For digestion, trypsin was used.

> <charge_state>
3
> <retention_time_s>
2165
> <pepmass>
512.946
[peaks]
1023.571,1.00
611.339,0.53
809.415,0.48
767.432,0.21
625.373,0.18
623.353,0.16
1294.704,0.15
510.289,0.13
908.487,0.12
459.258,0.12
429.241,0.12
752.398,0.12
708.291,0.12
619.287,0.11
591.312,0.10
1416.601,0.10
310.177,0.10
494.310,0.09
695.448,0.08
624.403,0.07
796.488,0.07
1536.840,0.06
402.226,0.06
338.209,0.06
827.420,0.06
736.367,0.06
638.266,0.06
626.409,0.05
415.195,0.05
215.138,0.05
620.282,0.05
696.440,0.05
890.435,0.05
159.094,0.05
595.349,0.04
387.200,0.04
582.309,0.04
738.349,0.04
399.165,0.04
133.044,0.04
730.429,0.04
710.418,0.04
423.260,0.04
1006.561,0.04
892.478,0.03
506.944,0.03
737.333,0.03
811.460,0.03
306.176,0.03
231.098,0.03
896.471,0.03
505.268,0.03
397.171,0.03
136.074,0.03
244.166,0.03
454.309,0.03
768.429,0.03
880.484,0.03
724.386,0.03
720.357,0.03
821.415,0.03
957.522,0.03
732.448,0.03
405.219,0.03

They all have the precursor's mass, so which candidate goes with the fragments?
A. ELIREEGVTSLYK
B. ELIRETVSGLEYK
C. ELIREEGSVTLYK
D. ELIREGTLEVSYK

A, peptide ELIREEGVTSLYK. The b and y ions that match come to 11 for A, 4 for B, 8 for C and 4 for D.

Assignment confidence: 0.99
Peak assignments: 136.074 is immonium Y, 215.138 is a2, 306.176 is y5²⁺, 310.177 is y2, 338.209 is b3-H2O, 405.219 is b7-H2O²⁺, 415.195 is internal REE, 423.260 is y3, 494.310 is b4-H2O, 505.268 is b9-H2O²⁺, 506.944 is p-H2O³⁺, 510.289 is y4, 582.309 is y10-H2O²⁺, 591.312 is y10²⁺, 611.339 is y5, 623.353 is b5-H2O, 710.418 is y6, 752.398 is b6-H2O, 767.432 is y7, 768.429 is y7 M+1, 809.415 is b7-H2O, 827.420 is b7, 896.471 is y8, 908.487 is b8-H2O, 1294.704 is y11